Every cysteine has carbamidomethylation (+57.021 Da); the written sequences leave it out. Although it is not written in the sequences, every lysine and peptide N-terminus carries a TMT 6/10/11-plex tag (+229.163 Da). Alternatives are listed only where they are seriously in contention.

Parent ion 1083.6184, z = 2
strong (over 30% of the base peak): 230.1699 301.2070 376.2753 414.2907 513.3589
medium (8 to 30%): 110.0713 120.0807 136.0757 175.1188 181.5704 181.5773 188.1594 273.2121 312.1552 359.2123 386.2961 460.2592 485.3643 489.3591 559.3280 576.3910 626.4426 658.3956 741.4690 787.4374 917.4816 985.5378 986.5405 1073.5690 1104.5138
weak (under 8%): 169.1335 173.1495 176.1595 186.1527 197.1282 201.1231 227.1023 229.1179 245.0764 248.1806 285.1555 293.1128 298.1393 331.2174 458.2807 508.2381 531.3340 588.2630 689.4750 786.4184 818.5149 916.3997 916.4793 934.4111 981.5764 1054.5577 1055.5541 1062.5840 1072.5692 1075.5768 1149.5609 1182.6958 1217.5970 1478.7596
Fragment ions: 136.0757 [immonium Y], 201.1231 [int(SL)], 229.1179 [int(ID)], 230.1699 [tag ion], 245.0764 [int(DE)], 273.2121 [a1], 293.1128 [int(YE)], 301.2070 [b1], 376.2753 [y1], 386.2961 [a2], 414.2907 [b2], 485.3643 [a3], 489.3591 [y2], 513.3589 [b3], 576.3910 [y3], 626.4426 [b4], 689.4750 [y4], 741.4690 [b5], 818.5149 [y5], 981.5764 [y6], 985.5378 [b7], 986.5405 [b7 M+1], 1054.5577 [b8-H2O], 1055.5541 [b8-H2O M+1], 1072.5692 [b8], 1073.5690 [b8 M+1]
Peptide: ALVIDEDSLYELSLK
How sure: firm
Molecular formula: C93[13C]8H166N18[15N]2O31; Calculated mass: 2165.2237 Da; Share of listed intensity explained: 60%; Backbone bonds with an ion: 13 of 14; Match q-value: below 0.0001; Species: Mus musculus; Order not shown by the fragments: E6-D7

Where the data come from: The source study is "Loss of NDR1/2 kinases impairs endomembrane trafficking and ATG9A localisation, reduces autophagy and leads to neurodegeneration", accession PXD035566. Source organism: Mus musculus. Conditions of this sample: strain: C57BL/6J background; material: hippocampus; time: postnatal day 20; extract: total proteome (phospho-enrichment flow-through), high-pH reversed-phase fraction; tmt mix: 5 control and 5 Ndr1/2 double knockout hippocampi; fraction: high-pH fraction 4. The peptides result from digestion with trypsin. Instrument: Orbitrap Eclipse (fragmentation by HCD).